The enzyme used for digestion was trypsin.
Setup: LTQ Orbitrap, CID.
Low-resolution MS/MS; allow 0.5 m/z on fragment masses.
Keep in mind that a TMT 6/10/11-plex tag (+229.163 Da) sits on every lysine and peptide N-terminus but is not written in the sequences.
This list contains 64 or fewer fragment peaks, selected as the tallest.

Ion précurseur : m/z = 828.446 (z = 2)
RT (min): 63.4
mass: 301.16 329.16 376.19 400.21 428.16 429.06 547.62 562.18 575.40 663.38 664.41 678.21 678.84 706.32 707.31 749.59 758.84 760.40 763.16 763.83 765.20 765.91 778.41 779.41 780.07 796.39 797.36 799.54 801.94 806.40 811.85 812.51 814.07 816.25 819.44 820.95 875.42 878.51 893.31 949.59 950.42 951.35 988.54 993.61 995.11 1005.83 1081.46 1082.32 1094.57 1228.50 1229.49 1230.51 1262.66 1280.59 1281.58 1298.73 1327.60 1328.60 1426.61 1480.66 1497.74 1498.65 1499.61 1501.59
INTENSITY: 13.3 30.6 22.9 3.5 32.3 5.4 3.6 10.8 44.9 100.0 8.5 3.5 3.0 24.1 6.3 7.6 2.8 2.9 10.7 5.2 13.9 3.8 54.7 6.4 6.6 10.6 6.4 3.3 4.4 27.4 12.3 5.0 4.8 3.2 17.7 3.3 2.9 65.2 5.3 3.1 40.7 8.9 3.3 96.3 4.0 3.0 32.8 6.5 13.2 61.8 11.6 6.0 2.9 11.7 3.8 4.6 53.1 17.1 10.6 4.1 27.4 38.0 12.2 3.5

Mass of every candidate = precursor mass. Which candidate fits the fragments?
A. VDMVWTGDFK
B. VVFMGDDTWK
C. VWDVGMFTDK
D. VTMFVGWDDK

Candidate B: VVFMGDDTWK. Matched b and y ions by option: 8 for A, 18 for B, 5 for C and 5 for D.

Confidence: 99%
Marked peaks:
- 376.19: y1
- 562.18: y2
- 663.38: y3
- 778.41: y4
- 893.31: y5
- 950.42: y6
- 1081.46: y7
- 1228.50: y8
- 1327.60: y9
- 329.16: b1
- 428.16: b2
- 575.40: b3
- 706.32: b4
- 878.51: b6
- 993.61: b7
- 1094.57: b8
- 1280.59: b9
- 760.40: y4-H2O
- 875.42: y5-H2O
- 1262.66: b9-H2O
- 301.16: a1
- 400.21: a2
- 819.44: precursor-H2O 2+
- 429.06: b2 iso1
- 707.31: b4 iso1
- 779.41: y4 iso1
- 951.35: y6 iso1
- 1082.32: y7 iso1
- 1229.49: y8 iso1
- 1281.58: b9 iso1
- 1328.60: y9 iso1